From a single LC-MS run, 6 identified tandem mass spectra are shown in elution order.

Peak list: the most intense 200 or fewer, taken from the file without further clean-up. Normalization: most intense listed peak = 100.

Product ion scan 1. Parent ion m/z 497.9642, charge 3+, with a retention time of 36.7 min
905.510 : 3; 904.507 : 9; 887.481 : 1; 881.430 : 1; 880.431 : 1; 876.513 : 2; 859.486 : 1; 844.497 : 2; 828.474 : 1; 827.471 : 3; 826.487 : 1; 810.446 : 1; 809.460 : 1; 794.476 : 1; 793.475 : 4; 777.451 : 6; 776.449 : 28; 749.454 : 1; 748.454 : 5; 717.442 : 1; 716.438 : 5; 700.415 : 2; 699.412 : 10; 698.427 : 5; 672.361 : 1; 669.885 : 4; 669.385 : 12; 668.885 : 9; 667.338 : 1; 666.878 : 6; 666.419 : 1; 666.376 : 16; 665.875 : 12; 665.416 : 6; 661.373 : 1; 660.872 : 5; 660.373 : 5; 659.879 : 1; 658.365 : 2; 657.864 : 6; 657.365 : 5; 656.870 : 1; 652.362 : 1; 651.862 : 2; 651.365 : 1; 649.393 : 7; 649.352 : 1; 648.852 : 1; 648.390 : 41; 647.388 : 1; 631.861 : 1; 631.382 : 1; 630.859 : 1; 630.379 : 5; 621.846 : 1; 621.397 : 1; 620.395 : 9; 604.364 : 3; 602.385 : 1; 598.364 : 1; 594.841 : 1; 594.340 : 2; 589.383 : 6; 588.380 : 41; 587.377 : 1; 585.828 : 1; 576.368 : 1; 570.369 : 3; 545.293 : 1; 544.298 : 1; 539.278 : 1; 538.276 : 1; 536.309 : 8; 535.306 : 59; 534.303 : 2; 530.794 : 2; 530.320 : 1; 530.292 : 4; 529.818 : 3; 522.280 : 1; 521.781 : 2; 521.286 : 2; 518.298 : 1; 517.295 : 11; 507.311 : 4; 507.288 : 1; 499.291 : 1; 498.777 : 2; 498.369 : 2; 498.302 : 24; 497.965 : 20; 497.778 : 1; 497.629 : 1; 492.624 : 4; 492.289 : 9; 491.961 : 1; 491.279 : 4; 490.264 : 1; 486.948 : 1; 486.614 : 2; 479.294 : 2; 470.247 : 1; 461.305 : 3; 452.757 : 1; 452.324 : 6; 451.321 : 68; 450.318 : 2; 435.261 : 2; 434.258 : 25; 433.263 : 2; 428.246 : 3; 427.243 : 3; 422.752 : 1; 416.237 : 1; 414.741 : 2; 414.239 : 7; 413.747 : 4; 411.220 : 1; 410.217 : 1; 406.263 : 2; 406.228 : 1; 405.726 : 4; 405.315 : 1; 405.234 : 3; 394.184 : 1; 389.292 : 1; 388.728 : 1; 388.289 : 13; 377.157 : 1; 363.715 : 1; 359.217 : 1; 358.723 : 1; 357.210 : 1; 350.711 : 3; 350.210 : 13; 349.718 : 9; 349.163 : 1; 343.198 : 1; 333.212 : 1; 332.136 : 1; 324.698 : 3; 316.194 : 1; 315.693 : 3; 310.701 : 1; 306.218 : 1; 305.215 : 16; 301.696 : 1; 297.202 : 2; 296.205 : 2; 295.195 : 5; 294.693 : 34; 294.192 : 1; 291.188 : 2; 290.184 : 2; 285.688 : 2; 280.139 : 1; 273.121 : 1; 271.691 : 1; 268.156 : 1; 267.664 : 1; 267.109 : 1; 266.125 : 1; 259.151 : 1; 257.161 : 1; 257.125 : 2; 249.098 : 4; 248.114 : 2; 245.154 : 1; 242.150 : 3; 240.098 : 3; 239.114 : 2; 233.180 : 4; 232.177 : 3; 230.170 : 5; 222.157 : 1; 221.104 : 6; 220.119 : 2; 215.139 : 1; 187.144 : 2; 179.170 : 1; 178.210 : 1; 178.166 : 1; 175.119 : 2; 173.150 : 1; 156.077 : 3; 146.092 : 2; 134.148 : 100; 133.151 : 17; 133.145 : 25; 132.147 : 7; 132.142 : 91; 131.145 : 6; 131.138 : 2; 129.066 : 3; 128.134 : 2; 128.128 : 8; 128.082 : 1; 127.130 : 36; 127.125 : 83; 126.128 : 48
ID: [+304.2071]-ETLQQHK[+304.2071] (firm, 99%)
Modifications: a TMTpro tag on the N-terminus and a TMTpro tag on K7 | Calculated monoisotopic mass: 1490.8702 Da | Protein: Endoplasmin (Hsp90b1, P08113)
Explained peaks:
134.148: reporter ion
132.142: reporter ion
127.125: reporter ion
451.321: y1
535.306: b2
126.128: reporter ion
648.390: b3
588.380: y2
127.130: reporter ion
294.693: y2 2+
776.449: b4
133.145: reporter ion
434.258: b1
498.302: p 3+ iso1
497.965: p 3+
133.151: reporter ion
305.215: intact tag
350.210: y3-NH3 2+
517.295: b2-H2O
699.412: y3-NH3
904.507: b5
620.395: a3
492.289: p-NH3 3+
536.309: b2 iso1
128.128: reporter ion
649.393: b3 iso1
414.239: y4-NH3 2+
132.147: reporter ion
452.324: y1 iso1
589.383: y2 iso1
131.145: reporter ion
777.451: b4 iso1
295.195: y2 2+ iso1
630.379: b3-H2O
716.438: y3
748.454: a4
698.427: y3-H2O
507.311: a2
492.624: p-NH3 3+ iso1
827.471: y4-NH3
570.369: y2-H2O
905.510: b5 iso1
529.818: y6 2+
242.150: int(LQ)
350.711: y3-NH3 2+ iso1
406.263: a1
131.138: reporter ion
876.513: a5
257.125: int(QQ)
187.144: int(TL-CO)
700.415: y3-NH3 iso1
128.134: reporter ion
435.261: b1 iso1
479.294: y5 2+
521.286: b6 2+
414.741: y4-NH3 2+ iso1
844.497: y4
621.397: a3 iso1
266.125: int(QH)
215.139: int(TL)
491.961: p-H2O 3+
518.298: b2-H2O iso1
887.481: b5-NH3
530.320: y6 2+ iso1
343.198: int(TLQ)
394.184: int(QQH)
749.454: a4 iso1
358.723: y3 2+
422.752: y4 2+
717.442: y3 iso1
826.487: y4-H2O
828.474: y4-NH3 iso1
306.218: intact tag iso1
631.382: b3-H2O iso1

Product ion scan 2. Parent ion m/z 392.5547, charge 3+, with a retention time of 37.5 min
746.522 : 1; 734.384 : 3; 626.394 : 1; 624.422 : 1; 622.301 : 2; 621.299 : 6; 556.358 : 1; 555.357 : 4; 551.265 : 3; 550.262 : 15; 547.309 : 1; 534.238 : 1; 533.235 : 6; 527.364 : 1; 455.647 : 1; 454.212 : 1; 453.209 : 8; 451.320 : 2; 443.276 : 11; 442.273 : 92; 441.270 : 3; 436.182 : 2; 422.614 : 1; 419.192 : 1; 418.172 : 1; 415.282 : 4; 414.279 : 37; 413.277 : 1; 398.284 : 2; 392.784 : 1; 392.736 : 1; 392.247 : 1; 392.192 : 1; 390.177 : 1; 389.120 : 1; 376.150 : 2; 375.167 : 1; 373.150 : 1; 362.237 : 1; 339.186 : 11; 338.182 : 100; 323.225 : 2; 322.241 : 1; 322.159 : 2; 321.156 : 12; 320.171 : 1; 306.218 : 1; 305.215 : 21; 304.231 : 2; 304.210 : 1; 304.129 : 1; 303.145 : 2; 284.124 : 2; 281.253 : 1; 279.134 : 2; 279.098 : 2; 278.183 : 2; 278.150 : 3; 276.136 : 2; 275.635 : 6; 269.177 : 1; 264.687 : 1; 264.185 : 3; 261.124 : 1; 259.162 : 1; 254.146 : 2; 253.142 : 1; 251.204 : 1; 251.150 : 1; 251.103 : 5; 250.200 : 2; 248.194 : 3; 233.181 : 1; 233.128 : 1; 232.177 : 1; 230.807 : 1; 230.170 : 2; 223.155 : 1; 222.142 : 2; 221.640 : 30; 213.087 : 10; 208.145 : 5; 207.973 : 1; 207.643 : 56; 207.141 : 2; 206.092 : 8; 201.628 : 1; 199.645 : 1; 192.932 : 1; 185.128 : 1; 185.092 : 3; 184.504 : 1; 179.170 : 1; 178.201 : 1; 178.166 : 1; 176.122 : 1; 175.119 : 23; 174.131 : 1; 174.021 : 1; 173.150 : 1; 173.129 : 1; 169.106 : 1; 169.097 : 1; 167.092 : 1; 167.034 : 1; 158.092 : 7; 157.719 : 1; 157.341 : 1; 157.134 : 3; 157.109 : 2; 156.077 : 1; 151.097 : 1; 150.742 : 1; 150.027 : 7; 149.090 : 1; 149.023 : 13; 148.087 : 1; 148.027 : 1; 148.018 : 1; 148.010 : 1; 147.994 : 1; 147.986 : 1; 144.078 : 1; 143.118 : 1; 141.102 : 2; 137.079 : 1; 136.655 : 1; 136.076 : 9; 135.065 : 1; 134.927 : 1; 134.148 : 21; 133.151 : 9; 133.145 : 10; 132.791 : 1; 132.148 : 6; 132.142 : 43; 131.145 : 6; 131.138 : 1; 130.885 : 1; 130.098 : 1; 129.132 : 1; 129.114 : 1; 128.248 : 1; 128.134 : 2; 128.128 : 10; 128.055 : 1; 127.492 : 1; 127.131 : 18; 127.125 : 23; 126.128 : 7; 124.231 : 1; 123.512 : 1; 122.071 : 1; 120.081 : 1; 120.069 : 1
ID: [+304.2071]-HLAPDYR (firm, 99%)
Modifications: a TMTpro tag on the N-terminus | Calculated monoisotopic mass: 1174.6419 Da | Protein: Glycine amidinotransferase, mitochondrial (Gatm, Q9D964)
Explained peaks:
338.182: y2
442.273: b1
132.142: reporter ion
414.279: a1
221.640: b1 2+
175.119: y1
127.125: reporter ion
134.148: reporter ion
305.215: intact tag
127.131: reporter ion
550.262: y4
321.156: y2-NH3
339.186: y2 iso1
443.276: b1 iso1
213.087: int(PD)
128.128: reporter ion
133.145: reporter ion
136.076: immonium Y
133.151: reporter ion
453.209: y3
158.092: y1-NH3
126.128: reporter ion
132.148: reporter ion
621.299: y5
131.145: reporter ion
275.635: y4 2+
533.235: y4-NH3
251.103: int(DY-CO)
415.282: a1 iso1
555.357: b2
185.092: int(PD-CO)
551.265: y4 iso1
157.134: int(LA-CO)
734.384: y6
222.142: b1 2+ iso1
376.150: int(PDY)
436.182: y3-NH3
284.124: int(APD)
278.183: b2 2+
279.098: int(DY)
622.301: y5 iso1
322.159: y2-NH3 iso1
276.136: y4 2+ iso1
157.109: y1-H2O
141.102: int(AP-CO)
128.134: reporter ion
534.238: y4-NH3 iso1
626.394: b3
527.364: a2
176.122: y1 iso1
131.138: reporter ion
454.212: y3 iso1
320.171: y2-H2O
306.218: intact tag iso1
169.097: int(AP)
556.358: b2 iso1
185.128: int(LA)
269.177: b2-H2O 2+
137.079: immonium Y iso1
129.132: reporter ion
129.114: immonium R

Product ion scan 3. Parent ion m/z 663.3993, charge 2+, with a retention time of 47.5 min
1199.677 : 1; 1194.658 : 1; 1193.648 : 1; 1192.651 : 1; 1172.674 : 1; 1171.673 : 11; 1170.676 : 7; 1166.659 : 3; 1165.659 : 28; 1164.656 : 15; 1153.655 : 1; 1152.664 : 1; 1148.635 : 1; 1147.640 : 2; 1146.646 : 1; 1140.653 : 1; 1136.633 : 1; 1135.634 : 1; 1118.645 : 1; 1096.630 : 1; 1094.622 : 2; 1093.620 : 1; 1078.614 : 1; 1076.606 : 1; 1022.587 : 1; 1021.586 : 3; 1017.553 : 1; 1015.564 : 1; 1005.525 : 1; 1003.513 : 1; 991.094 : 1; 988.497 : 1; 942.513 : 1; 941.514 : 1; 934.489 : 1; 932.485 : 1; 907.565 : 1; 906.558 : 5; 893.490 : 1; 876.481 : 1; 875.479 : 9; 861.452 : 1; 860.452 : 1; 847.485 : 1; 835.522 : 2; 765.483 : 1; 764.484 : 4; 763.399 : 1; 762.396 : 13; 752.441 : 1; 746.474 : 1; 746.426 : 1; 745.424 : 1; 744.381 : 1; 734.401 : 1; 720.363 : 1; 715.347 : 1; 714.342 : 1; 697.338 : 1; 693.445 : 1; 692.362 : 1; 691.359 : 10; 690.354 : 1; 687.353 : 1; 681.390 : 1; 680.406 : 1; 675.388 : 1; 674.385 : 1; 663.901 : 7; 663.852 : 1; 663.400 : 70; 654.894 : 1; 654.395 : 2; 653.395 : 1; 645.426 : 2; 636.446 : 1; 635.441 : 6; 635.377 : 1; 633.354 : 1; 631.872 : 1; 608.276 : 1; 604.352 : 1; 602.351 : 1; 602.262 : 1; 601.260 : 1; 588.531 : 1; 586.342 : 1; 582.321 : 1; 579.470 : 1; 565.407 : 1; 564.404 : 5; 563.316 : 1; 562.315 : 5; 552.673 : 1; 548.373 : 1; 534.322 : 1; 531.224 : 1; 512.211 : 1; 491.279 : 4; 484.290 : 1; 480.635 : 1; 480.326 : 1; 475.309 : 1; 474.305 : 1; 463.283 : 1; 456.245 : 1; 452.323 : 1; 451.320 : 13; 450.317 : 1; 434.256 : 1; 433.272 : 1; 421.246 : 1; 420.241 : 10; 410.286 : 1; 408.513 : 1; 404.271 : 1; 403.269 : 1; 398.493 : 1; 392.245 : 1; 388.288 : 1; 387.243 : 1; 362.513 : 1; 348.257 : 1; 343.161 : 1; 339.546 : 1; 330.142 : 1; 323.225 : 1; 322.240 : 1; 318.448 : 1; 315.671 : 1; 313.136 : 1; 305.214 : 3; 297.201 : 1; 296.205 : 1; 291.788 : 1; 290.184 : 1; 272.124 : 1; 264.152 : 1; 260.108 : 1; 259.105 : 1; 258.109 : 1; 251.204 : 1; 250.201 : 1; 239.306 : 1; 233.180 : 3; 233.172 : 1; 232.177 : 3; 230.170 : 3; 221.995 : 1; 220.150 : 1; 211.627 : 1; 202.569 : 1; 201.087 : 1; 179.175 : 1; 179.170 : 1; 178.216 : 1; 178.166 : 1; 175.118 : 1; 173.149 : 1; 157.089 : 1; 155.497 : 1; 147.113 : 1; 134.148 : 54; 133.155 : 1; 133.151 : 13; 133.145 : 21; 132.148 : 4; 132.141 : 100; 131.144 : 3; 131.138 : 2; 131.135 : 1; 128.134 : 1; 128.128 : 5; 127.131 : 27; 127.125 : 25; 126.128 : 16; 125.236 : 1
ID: [+304.2071]-DAAEAIK[+304.2071] (firm, 99%)
Modifications: a TMTpro tag on the N-terminus and a TMTpro tag on K7 | Calculated monoisotopic mass: 1324.7848 Da | Protein: Isocitrate dehydrogenase [NADP] cytoplasmic (Idh1, O88844)
Explained peaks:
132.141: reporter ion
663.400: p 2+
134.148: reporter ion
127.131: reporter ion
127.125: reporter ion
133.145: reporter ion
126.128: reporter ion
451.320: y1
133.151: reporter ion
762.396: b5
691.359: b4
420.241: b1
875.479: b6
663.901: p 2+ iso1
635.441: y3
128.128: reporter ion
906.558: y6
562.315: b3
564.404: y2
491.279: b2
132.148: reporter ion
764.484: y4
305.214: intact tag
131.144: reporter ion
835.522: y5
131.138: reporter ion
654.395: p-H2O 2+
847.485: a6
463.283: a2
534.322: a3
734.401: a5
763.399: b5 iso1
876.481: b6 iso1
692.362: b4 iso1
128.134: reporter ion
636.446: y3 iso1
452.323: y1 iso1
343.161: int(AAEA)
907.565: y6 iso1
746.474: y4-H2O
421.246: b1 iso1
272.124: int(AAE)
565.407: y2 iso1
563.316: b3 iso1
392.245: a1
654.894: p-H2O 2+ iso1
765.483: y4 iso1
744.381: b5-H2O
201.087: int(AE)
133.155: reporter ion
131.135: reporter ion

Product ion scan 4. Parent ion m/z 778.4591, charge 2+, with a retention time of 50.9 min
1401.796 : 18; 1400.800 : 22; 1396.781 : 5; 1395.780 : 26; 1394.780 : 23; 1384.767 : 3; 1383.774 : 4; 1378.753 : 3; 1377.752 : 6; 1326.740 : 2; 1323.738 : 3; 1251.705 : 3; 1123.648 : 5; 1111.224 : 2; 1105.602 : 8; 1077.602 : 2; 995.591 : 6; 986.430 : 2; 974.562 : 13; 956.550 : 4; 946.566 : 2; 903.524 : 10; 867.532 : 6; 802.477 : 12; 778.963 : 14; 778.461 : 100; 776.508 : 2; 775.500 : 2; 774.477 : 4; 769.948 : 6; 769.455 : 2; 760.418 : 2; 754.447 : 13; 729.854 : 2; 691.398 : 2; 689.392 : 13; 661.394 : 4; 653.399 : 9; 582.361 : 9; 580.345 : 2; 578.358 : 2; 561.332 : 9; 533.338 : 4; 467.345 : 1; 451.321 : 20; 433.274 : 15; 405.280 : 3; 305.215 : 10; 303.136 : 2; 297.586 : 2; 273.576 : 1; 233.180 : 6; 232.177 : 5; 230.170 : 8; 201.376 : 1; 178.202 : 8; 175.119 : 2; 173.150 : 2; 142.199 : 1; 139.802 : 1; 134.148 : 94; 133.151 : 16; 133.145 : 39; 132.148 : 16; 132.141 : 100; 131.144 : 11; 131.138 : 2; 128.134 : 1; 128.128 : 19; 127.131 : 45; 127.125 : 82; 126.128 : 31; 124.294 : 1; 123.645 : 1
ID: [+304.2071]-QQQLTAMK[+304.2071] (firm, 99%)
Modifications: a TMTpro tag on the N-terminus and a TMTpro tag on K8 | Calculated monoisotopic mass: 1554.9049 Da
Explained peaks:
778.461: p 2+
132.141: reporter ion
134.148: reporter ion
127.125: reporter ion
127.131: reporter ion
133.145: reporter ion
126.128: reporter ion
451.321: y1
128.128: reporter ion
133.151: reporter ion
132.148: reporter ion
433.274: b1
778.963: p 2+ iso1
974.562: b6
689.392: b3
754.447: y4
802.477: b4
131.144: reporter ion
305.215: intact tag
903.524: b5
653.399: y3
582.361: y2
561.332: b2
1105.602: b7
867.532: y5
995.591: y6
769.948: p-NH3 2+
1123.648: y7
661.394: a3
956.550: b6-H2O
774.477: a4
533.338: a2
405.280: a1
131.138: reporter ion
769.455: p-H2O 2+
1077.602: a7
946.566: a6
128.134: reporter ion

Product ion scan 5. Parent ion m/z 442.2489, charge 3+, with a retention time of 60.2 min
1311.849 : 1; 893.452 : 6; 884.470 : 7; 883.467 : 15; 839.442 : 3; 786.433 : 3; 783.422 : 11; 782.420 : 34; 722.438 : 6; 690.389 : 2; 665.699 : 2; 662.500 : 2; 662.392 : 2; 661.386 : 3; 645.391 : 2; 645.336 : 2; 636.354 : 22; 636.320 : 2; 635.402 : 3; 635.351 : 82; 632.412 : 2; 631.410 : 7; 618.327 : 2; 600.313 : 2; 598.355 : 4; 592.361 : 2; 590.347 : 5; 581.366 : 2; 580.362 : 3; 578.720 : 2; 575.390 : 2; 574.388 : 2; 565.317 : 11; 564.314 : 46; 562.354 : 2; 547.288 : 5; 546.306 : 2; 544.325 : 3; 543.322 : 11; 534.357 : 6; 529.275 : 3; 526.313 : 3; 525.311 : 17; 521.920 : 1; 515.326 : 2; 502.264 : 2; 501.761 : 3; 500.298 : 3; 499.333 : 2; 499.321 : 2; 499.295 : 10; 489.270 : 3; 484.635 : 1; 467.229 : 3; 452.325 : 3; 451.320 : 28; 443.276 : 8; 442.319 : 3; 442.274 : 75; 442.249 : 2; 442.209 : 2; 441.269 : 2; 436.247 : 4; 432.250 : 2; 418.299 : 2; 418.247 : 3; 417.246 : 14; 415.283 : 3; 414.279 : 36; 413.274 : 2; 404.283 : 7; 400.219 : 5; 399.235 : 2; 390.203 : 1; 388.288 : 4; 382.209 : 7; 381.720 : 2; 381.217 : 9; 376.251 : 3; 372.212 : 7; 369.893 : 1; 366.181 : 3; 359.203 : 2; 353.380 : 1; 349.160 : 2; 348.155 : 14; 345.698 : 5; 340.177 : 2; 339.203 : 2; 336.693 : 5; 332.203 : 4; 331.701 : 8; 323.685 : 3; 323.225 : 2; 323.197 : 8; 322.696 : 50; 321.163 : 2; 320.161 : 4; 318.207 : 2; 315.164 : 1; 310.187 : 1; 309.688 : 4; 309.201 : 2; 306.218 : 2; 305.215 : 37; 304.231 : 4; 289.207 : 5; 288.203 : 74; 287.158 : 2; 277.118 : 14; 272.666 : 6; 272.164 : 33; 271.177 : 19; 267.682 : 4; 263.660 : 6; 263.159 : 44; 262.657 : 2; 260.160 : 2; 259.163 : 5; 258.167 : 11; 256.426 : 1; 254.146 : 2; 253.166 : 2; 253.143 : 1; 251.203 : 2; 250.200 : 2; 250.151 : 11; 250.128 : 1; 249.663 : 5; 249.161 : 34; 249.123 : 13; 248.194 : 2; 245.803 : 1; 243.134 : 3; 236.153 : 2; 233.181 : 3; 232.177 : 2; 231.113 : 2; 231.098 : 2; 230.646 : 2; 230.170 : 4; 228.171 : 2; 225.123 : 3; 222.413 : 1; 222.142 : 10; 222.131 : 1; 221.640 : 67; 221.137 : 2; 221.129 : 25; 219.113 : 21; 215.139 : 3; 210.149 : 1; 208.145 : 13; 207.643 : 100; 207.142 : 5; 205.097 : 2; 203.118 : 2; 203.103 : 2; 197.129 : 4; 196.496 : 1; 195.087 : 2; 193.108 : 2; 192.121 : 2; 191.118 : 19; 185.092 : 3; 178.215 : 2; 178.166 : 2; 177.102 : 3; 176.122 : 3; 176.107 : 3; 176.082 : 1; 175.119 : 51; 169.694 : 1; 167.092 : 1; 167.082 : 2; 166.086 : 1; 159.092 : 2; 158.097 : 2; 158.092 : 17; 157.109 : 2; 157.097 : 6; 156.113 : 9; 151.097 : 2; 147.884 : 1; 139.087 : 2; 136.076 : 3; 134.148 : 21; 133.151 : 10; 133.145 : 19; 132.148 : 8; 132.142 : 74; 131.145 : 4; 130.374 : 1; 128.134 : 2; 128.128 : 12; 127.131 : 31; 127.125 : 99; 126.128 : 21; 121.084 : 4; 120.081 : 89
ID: [+304.2071]-HTFAFELR (firm, 99%)
Modifications: a TMTpro tag on the N-terminus | Calculated monoisotopic mass: 1323.7260 Da | Protein: Mast cell carboxypeptidase A (Cpa3, P15089)
Explained peaks:
127.125: reporter ion
120.081: immonium F
635.351: y5
288.203: y2
132.142: reporter ion
221.640: b1 2+
175.119: y1
564.314: y4
263.159: b2-H2O 2+
305.215: intact tag
414.279: a1
782.420: y6
272.164: b2 2+
127.131: reporter ion
221.129: int(TF-CO)
636.354: y5 iso1
134.148: reporter ion
219.113: int(FA)
126.128: reporter ion
133.145: reporter ion
191.118: int(FA-CO)
271.177: y2-NH3
525.311: b2-H2O
158.092: y1-NH3
883.467: y7
417.246: y3
277.118: int(FE)
348.155: int(AFE)
249.123: int(TF)
128.128: reporter ion
543.322: b2
565.317: y4 iso1
783.422: y6 iso1
133.151: reporter ion
222.142: b1 2+ iso1
381.217: b4 2+
132.148: reporter ion
884.470: y7 iso1
372.212: b4-H2O 2+
272.666: b2 2+ iso1
263.660: b2-H2O 2+ iso1
547.288: y4-NH3
400.219: y3-NH3
345.698: b3 2+
336.693: b3-H2O 2+
289.207: y2 iso1
320.161: int(TFA)
131.145: reporter ion
121.084: immonium F iso1
436.247: p-H2O 3+
418.247: y3 iso1
243.134: int(EL)
215.139: int(EL-CO)
415.283: a1 iso1
544.325: b2 iso1
176.122: y1 iso1
366.181: int(FAF)
225.123: int(EL-H2O)
526.313: b2-H2O iso1
467.229: int(TFAF)
442.249: p 3+
515.326: a2
349.160: int(AFE) iso1
399.235: y3-H2O
231.113: int(TF-H2O)
306.218: intact tag iso1
618.327: y5-NH3
381.720: b4 2+ iso1
157.109: y1-H2O
690.389: b3
321.163: int(TFA) iso1
546.306: y4-H2O
192.121: int(FA-CO) iso1
128.134: reporter ion
250.128: int(TF) iso1
390.203: int(FEL)
222.131: int(TF-CO) iso1

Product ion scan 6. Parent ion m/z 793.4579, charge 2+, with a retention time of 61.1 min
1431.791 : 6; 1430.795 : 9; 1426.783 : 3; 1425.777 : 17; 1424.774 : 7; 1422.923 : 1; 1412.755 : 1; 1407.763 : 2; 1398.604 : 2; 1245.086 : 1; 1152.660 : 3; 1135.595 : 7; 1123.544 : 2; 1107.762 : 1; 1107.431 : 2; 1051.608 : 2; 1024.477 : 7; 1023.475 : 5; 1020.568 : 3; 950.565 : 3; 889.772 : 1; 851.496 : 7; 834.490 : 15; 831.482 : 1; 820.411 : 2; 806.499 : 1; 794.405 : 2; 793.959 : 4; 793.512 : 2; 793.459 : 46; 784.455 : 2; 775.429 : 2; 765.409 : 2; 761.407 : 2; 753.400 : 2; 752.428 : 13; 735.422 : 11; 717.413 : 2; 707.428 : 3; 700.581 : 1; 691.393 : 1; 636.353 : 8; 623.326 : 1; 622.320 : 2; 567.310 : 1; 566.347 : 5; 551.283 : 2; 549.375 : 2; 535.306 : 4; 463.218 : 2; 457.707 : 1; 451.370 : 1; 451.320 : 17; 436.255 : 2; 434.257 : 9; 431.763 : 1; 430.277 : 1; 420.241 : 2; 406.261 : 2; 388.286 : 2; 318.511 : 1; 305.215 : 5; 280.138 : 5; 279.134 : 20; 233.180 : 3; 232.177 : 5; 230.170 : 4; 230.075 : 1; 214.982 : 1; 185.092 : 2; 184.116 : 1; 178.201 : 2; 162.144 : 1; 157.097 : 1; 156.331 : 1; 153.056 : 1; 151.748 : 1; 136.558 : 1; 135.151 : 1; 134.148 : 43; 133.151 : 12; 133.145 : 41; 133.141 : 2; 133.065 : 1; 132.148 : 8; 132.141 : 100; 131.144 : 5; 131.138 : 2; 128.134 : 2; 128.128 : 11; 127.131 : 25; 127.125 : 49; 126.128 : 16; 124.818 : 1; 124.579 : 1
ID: [+304.2071]-ETTVVWDK[+304.2071] (firm, 99%)
Modifications: a TMTpro tag on the N-terminus and a TMTpro tag on K8 | Calculated monoisotopic mass: 1584.9009 Da
Explained peaks:
132.141: reporter ion
127.125: reporter ion
793.459: p 2+
134.148: reporter ion
133.145: reporter ion
127.131: reporter ion
451.320: y1
126.128: reporter ion
834.490: b5
752.428: y3
133.151: reporter ion
128.128: reporter ion
735.422: b4
434.257: b1
132.148: reporter ion
636.353: b3
851.496: y4
1135.595: b7
566.347: y2
131.144: reporter ion
305.215: intact tag
793.959: p 2+ iso1
535.306: b2
1152.660: y7
707.428: a4
1020.568: b6
950.565: y5
131.138: reporter ion
717.413: b4-H2O
1051.608: y6
133.141: reporter ion
406.261: a1
784.455: p-H2O 2+
128.134: reporter ion
806.499: a5
135.151: reporter ion

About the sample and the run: Sample: Mus musculus. Experimental condition: strain: 3T3-L1; material: preadipocytes; method: TMTpro labelling, no fractionation. Proteins were cut into peptides with trypsin. Fragmentation mode: HCD.